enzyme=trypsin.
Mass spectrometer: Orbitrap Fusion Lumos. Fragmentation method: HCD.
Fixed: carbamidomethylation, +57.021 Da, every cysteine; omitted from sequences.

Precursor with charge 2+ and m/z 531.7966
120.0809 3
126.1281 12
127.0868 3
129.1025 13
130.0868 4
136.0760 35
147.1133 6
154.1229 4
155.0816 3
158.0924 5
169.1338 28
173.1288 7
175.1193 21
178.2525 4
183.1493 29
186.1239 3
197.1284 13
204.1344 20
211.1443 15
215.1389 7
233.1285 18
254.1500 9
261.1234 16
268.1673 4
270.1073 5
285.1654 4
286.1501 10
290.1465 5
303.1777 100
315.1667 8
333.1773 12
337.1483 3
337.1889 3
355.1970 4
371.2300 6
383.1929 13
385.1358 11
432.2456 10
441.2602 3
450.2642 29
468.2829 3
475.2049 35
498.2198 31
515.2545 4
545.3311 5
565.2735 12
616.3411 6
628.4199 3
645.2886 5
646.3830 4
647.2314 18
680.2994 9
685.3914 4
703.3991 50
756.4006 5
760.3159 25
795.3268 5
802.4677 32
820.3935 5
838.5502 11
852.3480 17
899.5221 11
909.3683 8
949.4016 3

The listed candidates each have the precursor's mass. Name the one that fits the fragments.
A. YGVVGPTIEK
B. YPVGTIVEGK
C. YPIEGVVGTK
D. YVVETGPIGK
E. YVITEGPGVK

(B)
Matches (b and y ions) = 3 for A, 11 for B, 5 for C, 4 for D and 3 for E.

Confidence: very strong
Annotation: 147.1133 -> y_1, 204.1344 -> y_2, 333.1773 -> y_3, 432.2456 -> y_4, 545.3311 -> y_5, 646.3830 -> y_6, 703.3991 -> y_7, 802.4677 -> y_8, 899.5221 -> y_9, 450.2642 -> y_9++, 261.1234 -> b_2, 129.1025 -> y_1-H2O, 130.0868 -> y_1-NH3, 186.1239 -> y_2-H2O, 315.1667 -> y_3-H2O, 685.3914 -> y_7-H2O, 441.2602 -> y_9-H2O++, 233.1285 -> a_2, 254.1500 -> int(PVG), 355.1970 -> int(PVGT), 371.2300 -> int(VGTI), 468.2829 -> int(PVGTI), 136.0760 -> imm Y